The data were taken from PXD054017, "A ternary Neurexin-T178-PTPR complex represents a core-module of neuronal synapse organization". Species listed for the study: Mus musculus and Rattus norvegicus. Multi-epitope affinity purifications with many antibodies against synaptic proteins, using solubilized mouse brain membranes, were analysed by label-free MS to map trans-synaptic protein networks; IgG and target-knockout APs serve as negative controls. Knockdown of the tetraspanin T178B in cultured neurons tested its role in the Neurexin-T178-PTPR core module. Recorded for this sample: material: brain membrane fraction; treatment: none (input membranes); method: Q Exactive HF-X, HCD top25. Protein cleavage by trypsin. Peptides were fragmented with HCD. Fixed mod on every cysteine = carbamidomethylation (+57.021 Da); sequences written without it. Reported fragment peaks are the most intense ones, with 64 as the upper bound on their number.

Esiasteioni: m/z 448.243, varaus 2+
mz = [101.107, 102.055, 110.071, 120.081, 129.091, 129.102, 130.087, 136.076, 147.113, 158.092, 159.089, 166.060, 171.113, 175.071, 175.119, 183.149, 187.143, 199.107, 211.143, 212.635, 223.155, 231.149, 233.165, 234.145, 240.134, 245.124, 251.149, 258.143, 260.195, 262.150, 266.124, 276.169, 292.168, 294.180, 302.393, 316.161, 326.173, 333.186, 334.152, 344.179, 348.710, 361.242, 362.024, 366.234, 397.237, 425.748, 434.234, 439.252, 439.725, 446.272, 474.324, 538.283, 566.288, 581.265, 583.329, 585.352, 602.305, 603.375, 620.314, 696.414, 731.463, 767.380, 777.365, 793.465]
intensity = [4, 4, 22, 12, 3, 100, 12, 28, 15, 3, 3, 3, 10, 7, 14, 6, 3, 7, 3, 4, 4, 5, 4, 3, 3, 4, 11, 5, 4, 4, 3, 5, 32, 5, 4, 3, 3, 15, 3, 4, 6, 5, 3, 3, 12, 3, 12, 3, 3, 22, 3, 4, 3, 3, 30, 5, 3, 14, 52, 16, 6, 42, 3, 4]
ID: KFWTASR - firm, 99%
Mods: none; Formula: C42H62N12O10; Theoretical neutral mass: 894.4712 Da; Bonds covered: 6 of 6; Measured neutral mass: 894.471 Da; Order not fixed by the main ion series: none
Annotated peaks: y(5) = 620.314, y(6) = 767.380, y(3) = 333.186, y(1) = 175.119, immonium F = 120.081, y(4) = 434.234, b(2) = 276.169, a(1) = 101.107, y(2)-NH3 = 245.124, y(2) = 262.150, y(1)-NH3 = 158.092, y(5)-H2O = 602.305, prec-NH3++ = 439.725, immonium W = 159.089, y(3)-NH3 = 316.161